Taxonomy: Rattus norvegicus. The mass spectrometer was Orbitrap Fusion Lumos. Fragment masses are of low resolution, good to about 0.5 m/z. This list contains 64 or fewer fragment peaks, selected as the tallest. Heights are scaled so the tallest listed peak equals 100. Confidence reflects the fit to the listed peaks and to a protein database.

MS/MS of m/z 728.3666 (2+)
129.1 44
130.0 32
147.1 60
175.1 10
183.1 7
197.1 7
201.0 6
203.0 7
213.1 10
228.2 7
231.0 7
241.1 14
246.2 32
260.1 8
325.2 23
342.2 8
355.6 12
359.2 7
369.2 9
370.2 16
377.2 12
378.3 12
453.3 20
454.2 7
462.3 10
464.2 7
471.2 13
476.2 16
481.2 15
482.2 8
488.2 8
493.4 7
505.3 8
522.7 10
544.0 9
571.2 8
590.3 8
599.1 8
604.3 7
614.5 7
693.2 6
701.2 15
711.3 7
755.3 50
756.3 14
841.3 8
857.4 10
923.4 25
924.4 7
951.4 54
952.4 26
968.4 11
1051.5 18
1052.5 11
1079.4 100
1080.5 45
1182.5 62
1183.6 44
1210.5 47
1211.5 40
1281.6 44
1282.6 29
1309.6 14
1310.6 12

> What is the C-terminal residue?
Lysine, symbol K.

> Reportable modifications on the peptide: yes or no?
Yes, the following: ammonia loss on the N-terminus.

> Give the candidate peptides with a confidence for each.
[Ammonia-loss]-QEETQRPVQMVK, very strong, 99%

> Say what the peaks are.
m/z 1079.4: b9
m/z 147.1: y1
m/z 951.4: b8
m/z 755.3: b6
m/z 1210.5: b10
m/z 1080.5: b9 isotope
m/z 129.1: y1-H2O
m/z 1211.5: b10 isotope
m/z 246.2: y2
m/z 952.4: b8 isotope
m/z 923.4: a8
m/z 453.3: b4-H2O
m/z 1051.5: a9
m/z 370.2: b3
m/z 476.2: b8++
m/z 701.2: y6
m/z 756.3: b6 isotope
m/z 1309.6: b11
m/z 241.1: b2
m/z 471.2: b4
m/z 1310.6: b11 isotope
m/z 378.3: b6++
m/z 377.2: y3
m/z 968.4: y8-NH3
m/z 857.4: y7
m/z 213.1: a2
m/z 544.0: y9++
m/z 488.2: y4-NH3
m/z 571.2: a5
m/z 599.1: b5
m/z 342.2: a3
m/z 505.3: y4
m/z 228.2: y2-H2O
m/z 604.3: y5
m/z 493.4: y8++
m/z 359.2: y3-H2O

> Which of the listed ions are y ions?
y1, y2, y3, y4, y5, y6, y7, y8 and y9.

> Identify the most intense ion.
m/z 1079.4 represents b9, namely the first 9 residues (QEETQRPVQ), charge 1+.